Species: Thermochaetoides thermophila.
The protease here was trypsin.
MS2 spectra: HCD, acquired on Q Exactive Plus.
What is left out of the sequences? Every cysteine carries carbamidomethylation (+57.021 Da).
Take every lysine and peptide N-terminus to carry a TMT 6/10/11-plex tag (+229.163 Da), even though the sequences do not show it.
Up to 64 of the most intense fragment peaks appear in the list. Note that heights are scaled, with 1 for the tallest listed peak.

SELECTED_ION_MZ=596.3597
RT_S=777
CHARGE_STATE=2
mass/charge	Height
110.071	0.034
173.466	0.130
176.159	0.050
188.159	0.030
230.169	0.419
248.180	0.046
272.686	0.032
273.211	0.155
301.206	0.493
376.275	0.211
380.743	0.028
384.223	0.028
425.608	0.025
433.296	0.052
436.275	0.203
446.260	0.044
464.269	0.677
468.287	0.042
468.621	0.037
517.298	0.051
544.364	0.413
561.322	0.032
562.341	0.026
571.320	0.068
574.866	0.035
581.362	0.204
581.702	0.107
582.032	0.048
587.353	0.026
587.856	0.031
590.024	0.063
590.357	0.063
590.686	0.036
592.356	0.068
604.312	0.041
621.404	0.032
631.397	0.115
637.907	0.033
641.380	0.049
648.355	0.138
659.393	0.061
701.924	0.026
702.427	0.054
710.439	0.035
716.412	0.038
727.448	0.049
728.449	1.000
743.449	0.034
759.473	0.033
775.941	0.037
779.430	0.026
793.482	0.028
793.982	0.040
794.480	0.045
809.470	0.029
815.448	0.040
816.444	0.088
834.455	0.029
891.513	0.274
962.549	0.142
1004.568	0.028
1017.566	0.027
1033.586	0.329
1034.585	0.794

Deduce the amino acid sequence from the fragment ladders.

Precursor at m/z 596.3597 and 2+, hence neutral mass 1190.705 Da.

The y-ion series, read from the C-terminus, with a start of 19.018 (water plus a proton):
y1 376.275: +357.257 = K(+229.16)
y3 544.364: +168.089 = a gap that fits A + P (order open)
y4 631.397: +87.033 = S
y5 728.449: +97.052 = P
y6 891.513: +163.064 = Y
The gap from the last y ion to the whole peptide (MH+) is 300.20, which corresponds to A with the terminal +229.16

b series read N-terminus first; origin at a proton (1.007):
b1 301.206: +300.199 = A with the terminal +229.16
b2 464.269: +163.063 = Y
b3 561.322: +97.053 = P
b4 648.355: +87.033 = S
b6 816.444: +168.089 = a gap that fits A + P (order open)
Step from the final b ion to the whole peptide (MH+ - H2O): 357.26 = K(+229.16)

Partial sequence: AYPS<168.089>K.

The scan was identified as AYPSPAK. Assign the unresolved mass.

- PA: calculated 168.090, observed 168.089
The peptide's calculated mass is 1190.707 Da.

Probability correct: 95%
Identified fragments: y5 728.45 | b2 464.27 | b1 301.21 | tag ion 230.17 | y3 544.36 | y6 891.51 | y1 376.28 | a2 436.28 | a1 273.21 | b4 648.36 | y4 631.40 | b6 816.44 | y6^2+ 446.26 | y5-H2O 710.44 | b3 561.32 | prec-H2O^2+ isotope 587.86 | prec-H2O^2+ 587.35